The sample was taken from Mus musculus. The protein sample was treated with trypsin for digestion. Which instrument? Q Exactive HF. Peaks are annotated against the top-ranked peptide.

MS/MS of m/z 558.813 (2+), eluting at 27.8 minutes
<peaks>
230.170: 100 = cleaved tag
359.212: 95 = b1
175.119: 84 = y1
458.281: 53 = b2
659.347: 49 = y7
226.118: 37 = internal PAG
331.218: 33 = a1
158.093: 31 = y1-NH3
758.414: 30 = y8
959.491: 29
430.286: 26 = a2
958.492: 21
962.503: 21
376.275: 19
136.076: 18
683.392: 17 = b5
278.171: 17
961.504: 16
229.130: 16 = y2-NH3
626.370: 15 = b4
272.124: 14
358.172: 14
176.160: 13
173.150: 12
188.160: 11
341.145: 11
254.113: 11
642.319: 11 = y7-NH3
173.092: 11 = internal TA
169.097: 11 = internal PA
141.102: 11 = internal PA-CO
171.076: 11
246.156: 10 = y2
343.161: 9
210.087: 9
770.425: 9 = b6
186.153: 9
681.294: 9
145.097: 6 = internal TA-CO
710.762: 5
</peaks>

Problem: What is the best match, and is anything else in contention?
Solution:
1. (tmt)-EVPAGSTAR (99%)

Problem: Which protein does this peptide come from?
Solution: Phosphatase and actin regulator 4 (Phactr4, Q501J7), residues 181 to 189.

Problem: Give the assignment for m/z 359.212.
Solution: m/z 359.212 = b1; the first residue (E), charge 1+.

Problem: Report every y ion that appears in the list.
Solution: y1, y2, y7 and y8.

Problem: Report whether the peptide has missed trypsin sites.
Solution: Missed sites: 0.